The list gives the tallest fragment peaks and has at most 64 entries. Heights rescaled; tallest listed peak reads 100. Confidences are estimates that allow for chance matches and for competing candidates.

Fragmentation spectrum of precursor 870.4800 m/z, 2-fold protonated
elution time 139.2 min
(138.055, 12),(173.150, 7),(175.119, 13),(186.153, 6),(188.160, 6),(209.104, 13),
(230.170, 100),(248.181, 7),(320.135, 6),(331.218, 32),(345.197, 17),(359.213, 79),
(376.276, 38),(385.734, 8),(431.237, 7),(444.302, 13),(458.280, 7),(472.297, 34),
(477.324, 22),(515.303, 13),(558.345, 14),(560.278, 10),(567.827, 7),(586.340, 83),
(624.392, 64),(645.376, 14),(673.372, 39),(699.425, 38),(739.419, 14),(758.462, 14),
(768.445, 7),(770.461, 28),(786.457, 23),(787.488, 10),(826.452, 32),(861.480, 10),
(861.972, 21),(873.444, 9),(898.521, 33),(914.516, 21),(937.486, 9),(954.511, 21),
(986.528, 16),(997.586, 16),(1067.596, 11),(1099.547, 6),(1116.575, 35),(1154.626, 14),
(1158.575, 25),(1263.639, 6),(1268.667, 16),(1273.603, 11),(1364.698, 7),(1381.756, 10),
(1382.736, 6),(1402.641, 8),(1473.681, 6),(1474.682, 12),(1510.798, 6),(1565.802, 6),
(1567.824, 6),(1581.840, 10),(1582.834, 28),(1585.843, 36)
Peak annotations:
376.28: y1 +K[TMT6plex]
477.32: y2 +T
624.39: y3 +F
739.42: y4 +D
826.45: y5 +S
954.51: y6 +Q
1067.60: y7 +L
1154.63: y8 +S
1268.67: y9 +N
1381.76: y10 +I
359.21: b1 +[TMT6plex]-E
472.30: b2 +I
586.34: b3 +N
673.37: b4 +S
786.46: b5 +L
914.52: b6 +Q
1116.58: b8 +SD
1263.64: b9 +F
1364.70: b10 +T
937.49: y6-NH3
768.45: b5-H2O
1099.55: b8-NH3
331.22: a1
444.30: a2
558.35: a3
645.38: a4
758.46: a5
861.48: precursor-H2O^2+
861.97: precursor-NH3^2+
230.17: whole tag
Interpretation: [TMT6plex]-EINSLQSDFTK[TMT6plex]
Reliability: very high, 99%
Alternative assignments: none
Mods: a TMT 6/10/11-plex tag on the N-terminus and a TMT 6/10/11-plex tag on K11
Chemical formula: C71[13C]8H128N16[15N]2O25
Monoisotopic mass: 1738.9507 Da
Mass error: -3.0 ppm
Matched intensity: 64%
Cleavages seen: 10 of 10
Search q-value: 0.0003
Protein's organism: Homo sapiens
Stretches of unproven order: none

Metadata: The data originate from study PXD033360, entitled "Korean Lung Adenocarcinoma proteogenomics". Organism of origin: Homo sapiens. Conditions of this sample: material: lung tissue; clinical group: never-smoker lung adenocarcinoma without EGFR or ALK alteration; extract: tryptic peptides, high-pH reversed-phase fraction, global proteome; fraction: 10. Protease for the digest: trypsin. Mass spectrometer Q Exactive, fragmentation HCD.